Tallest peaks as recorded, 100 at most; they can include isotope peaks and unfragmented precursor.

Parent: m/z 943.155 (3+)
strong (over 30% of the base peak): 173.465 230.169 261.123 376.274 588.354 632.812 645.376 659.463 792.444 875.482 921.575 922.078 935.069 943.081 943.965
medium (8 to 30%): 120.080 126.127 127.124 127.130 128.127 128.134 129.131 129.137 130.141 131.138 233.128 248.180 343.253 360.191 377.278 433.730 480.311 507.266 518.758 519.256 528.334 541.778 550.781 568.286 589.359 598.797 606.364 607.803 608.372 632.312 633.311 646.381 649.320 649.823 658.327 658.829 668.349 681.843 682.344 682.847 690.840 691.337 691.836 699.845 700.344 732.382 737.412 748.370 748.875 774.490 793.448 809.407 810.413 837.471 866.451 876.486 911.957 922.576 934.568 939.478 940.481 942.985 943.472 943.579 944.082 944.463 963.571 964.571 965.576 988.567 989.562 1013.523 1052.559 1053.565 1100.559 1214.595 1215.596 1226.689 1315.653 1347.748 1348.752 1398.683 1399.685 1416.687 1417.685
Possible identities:
#1 (+229.16)-LHQEEFSNTTPYVIM(+15.99)FGPDK(+229.16) | 90%
Mods: a TMT 6/10/11-plex tag on the N-terminus, oxidation on M15 and a TMT 6/10/11-plex tag on K20
Molecular formula: C123[13C]8H197N27[15N]2O38S
Explained intensity: 60%
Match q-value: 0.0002
Species: Chaetomium thermophilum
Precursor neutral mass: 2826.443 Da
Order not fixed by the main ion series: P11-V13, P18-D19
Labelled peaks: y1 (376.274) | y3 (588.354) | y4 (645.376) | y5 (792.444) | y6 (939.478) | y7 (1052.559) | b1 (343.253) | b2 (480.311) | b3 (608.372) | b4 (737.412) | b5 (866.451) | b5^2 (433.730) | b6 (1013.523) | b6^2 (507.266) | b7 (1100.559) | b7^2 (550.781) | b8 (1214.595) | b8^2 (607.803) | b9 (1315.653) | b9^2 (658.327) | b10 (1416.687) | y6-64 (875.482) | y7-64 (988.567) | y10-64 (1347.748) | b7-18^2 (541.778) | b8-18^2 (598.797) | b9-18^2 (649.320) | b10-18 (1398.683) | b10-18^2 (699.845) | b10-17^2 (700.344) | b11-18^2 (748.370) | internal PY-28 (233.128) | internal PY (261.123) | internal PYV (360.191) | immonium F (120.080) | cleaved tag (230.169) | reporter ion (126.127) | reporter ion (127.124) | reporter ion (127.130) | reporter ion (128.127) | reporter ion (128.134) | reporter ion (129.131) | reporter ion (129.137) | reporter ion (130.141) | reporter ion (131.138) | y1 iso1 (377.278) | y3 iso1 (589.359) | y4 iso1 (646.381) | b9-18^2 iso1 (649.823) | b9^2 iso1 (658.829) | b11-18^2 iso1 (748.875) | y5 iso1 (793.448) | y6-64 iso1 (876.486) | y6 iso1 (940.481) | y7-64 iso1 (989.562) | y7 iso1 (1053.565) | b8 iso1 (1215.596) | y10-64 iso1 (1348.752) | b10-18 iso1 (1399.685) | b10 iso1 (1417.685)

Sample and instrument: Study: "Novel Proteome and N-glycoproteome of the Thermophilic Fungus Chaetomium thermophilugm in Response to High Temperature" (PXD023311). The material is from Thermochaetoides thermophila. The sample: strain: CGMCC 3.17990; material: mycelium; medium: CCM medium; time: 3 days growth; temperature: 30, 50 and 55 °C mixed in one TMT set; fraction: 3. Proteolysis was carried out with trypsin. The spectra come from Q Exactive Plus, and fragmentation was by HCD.